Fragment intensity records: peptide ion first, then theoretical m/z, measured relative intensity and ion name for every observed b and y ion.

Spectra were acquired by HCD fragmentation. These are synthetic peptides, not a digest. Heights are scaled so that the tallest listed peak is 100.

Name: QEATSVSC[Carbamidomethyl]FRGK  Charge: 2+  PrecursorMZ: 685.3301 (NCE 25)
147.113  37 [y1+], 204.134  26 [y2+],
258.108  35 [b2+], 329.146  26 [b3+],
521.261  24 [y9++], 556.779  29 [y10++],
621.301  25 [y11++], 754.366  100 [y6+],
853.435  38 [y7+], 940.467  61 [y8+],
1041.515  29 [y9+], 1112.552  75 [y10+],
1241.594  24 [y11+]

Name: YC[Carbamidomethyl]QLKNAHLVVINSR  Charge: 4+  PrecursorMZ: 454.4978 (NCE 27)
175.119  5 [y1+], 262.151  11 [y2+],
324.101  16 [b2+], 339.164  11 [b8+++],
376.194  79 [y3+], 376.859  21 [b9+++],
409.882  16 [b10+++], 452.160  5 [b3+],
489.278  63 [y4+], 508.243  63 [b8++],
551.307  63 [y14+++], 561.823  11 [y10++],
564.785  53 [b9++], 588.346  100 [y5+],
614.319  58 [b10++], 663.853  37 [b11++],
682.412  5 [y12++], 687.415  32 [y6+],
800.499  5 [y7+]

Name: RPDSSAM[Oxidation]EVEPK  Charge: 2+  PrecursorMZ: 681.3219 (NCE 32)
147.113  8 [y1+], 244.166  100 [y2+],
254.161  6 [b2+], 369.188  14 [b3+],
373.208  4 [y3+], 381.166  5 [b7++],
445.687  10 [b8++], 472.277  5 [y4+],
495.221  3 [b9++], 559.743  1 [b10++],
614.289  5 [b6+], 761.325  5 [b7+],
890.367  18 [b8+], 989.436  10 [b9+],
993.456  4 [y9+], 1108.483  1 [y10+],
1118.478  46 [b10+], 1205.535  1 [y11+]

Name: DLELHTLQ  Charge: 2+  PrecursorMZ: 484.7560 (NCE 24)
147.076  64 [y1+], 229.118  55 [b2+],
260.160  4 [y2+], 358.161  16 [b3+],
361.208  3 [y3+], 411.721  1 [b7++],
427.243  6 [y7++], 471.245  1 [b4+],
498.267  12 [y4+], 608.304  5 [b5+],
611.351  34 [y5+], 709.352  12 [b6+],
740.394  100 [y6+], 822.436  32 [b7+]

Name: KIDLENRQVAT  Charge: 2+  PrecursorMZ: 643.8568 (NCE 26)
191.103  4 [y2+], 242.186  11 [b2+],
357.213  15 [b3+], 470.297  4 [b4+],
499.275  15 [b8++], 548.809  70 [b9++],
584.328  100 [b10++], 599.340  7 [b5+],
688.374  11 [y6+], 817.416  11 [y7+],
930.500  15 [y8+], 1045.527  37 [y9+],
1158.611  15 [y10+]

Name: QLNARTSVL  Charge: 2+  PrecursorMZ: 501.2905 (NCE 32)
132.102  36 [y1+], 231.170  8 [y2+],
242.150  8 [b2+], 356.193  2 [b3+],
386.209  3 [b7++], 435.743  10 [b8++],
575.351  8 [y5+], 583.331  2 [b5+],
646.388  18 [y6+], 760.431  100 [y7+],
771.411  16 [b7+], 870.479  8 [b8+],
873.515  17 [y8+]

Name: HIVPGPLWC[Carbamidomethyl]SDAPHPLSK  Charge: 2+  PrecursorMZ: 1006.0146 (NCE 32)
234.145  14 [y2+], 251.150  99 [b2+],
347.229  3 [y3+], 350.219  94 [b3+],
444.282  60 [y4+], 504.293  4 [b5+],
581.341  8 [y5+], 649.303  2 [y11++],
678.393  20 [y6+], 714.430  3 [b7+],
749.430  26 [y7+], 754.372  5 [y13++],
782.882  5 [y14++], 784.377  3 [b14++],
831.409  35 [y15++], 864.457  5 [y8+],
880.943  17 [y16++], 900.509  2 [b8+],
932.962  2 [b17++], 951.489  11 [y9+],
1060.540  2 [b9+], 1111.520  16 [y10+],
1262.599  6 [b11+], 1297.599  13 [y11+],
1410.683  4 [y12+], 1430.688  2 [b13+],
1507.736  6 [y13+], 1564.758  11 [y14+],
1567.747  9 [b14+], 1661.810  100 [y15+],
1760.879  15 [y16+]

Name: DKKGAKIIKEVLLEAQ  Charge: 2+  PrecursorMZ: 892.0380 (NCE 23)
147.076  25 [y1+], 218.114  10 [y2+],
244.129  7 [b2+], 347.156  5 [y3+],
372.224  3 [b3+], 460.240  8 [y4+],
573.324  7 [y5+], 628.378  5 [b6+],
662.422  6 [b12++], 718.964  27 [b13++],
741.462  4 [b7+], 770.477  7 [y14++],
783.485  72 [b14++], 819.003  100 [b15++],
834.525  24 [y15++], 854.546  7 [b8+],
929.530  5 [y8+], 982.641  4 [b9+],
1155.698  4 [y10+], 1210.752  7 [b11+],
1323.836  6 [b12+], 1436.920  4 [b13+]